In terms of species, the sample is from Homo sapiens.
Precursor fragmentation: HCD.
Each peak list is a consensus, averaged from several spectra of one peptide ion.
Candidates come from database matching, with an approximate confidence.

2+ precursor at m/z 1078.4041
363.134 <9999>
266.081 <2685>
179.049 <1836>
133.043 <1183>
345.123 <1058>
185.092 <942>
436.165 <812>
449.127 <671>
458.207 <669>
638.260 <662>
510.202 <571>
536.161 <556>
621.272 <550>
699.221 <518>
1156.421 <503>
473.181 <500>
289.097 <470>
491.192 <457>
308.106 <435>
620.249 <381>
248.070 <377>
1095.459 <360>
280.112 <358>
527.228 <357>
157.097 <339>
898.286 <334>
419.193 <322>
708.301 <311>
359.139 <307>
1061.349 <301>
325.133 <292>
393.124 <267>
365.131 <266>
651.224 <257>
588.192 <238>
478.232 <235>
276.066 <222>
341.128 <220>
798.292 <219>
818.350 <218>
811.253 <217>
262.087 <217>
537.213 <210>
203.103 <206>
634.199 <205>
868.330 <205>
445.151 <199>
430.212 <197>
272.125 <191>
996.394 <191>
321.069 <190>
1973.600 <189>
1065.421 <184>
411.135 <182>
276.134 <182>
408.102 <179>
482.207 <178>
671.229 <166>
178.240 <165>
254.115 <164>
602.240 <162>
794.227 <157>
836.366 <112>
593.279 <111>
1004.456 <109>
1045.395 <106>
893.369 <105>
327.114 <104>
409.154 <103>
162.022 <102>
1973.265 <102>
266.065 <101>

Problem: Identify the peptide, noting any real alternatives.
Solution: TTC[Carbamidomethyl]FQPTC[Carbamidomethyl]VYSC[Carbamidomethyl]C[Carbamidomethyl]QPSC[Carbamidomethyl]
Probability: 99%

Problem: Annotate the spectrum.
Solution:
y1: 179.05
y2: 266.08
y4: 491.19
y5: 651.22
y6: 811.25
y7: 898.29
y8: 1061.35
b2: 203.10
b3: 363.13
b4: 510.20
b5: 638.26
b7: 836.37
b8: 996.39
b9: 1095.46
y2-18: 248.07
y4-18: 473.18
y5-17: 634.20
y6-17: 794.23
b2-18: 185.09
b3-18: 345.12
b5-18: 620.25
b7-18: 818.35
a4: 482.21
int TC[Carbamidomethyl]: 262.09
int FQ: 276.13
int C[Carbamidomethyl]F-28: 280.11
int C[Carbamidomethyl]Q: 289.10
int C[Carbamidomethyl]F: 308.11
int C[Carbamidomethyl]C[Carbamidomethyl]: 321.07
int PTC[Carbamidomethyl]-18: 341.13
int PTC[Carbamidomethyl]: 359.14
int YSC[Carbamidomethyl]-18: 393.12
int SC[Carbamidomethyl]C[Carbamidomethyl]: 408.10
int TC[Carbamidomethyl]F: 409.15
int YSC[Carbamidomethyl]: 411.14
int C[Carbamidomethyl]FQ: 436.17
int C[Carbamidomethyl]C[Carbamidomethyl]Q: 449.13
int PTC[Carbamidomethyl]V: 458.21
int SC[Carbamidomethyl]C[Carbamidomethyl]Q: 536.16
int TC[Carbamidomethyl]FQ: 537.21
int PTC[Carbamidomethyl]VY: 621.27
int PTC[Carbamidomethyl]VYS: 708.30
imm(C(cam)): 133.04

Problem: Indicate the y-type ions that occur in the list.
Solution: y1, y2, y4, y5, y6, y7 and y8.

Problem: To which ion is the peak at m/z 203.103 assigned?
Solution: The peak at m/z 203.103 comes from b2, that is, the first 2 residues (TT), charge 1+.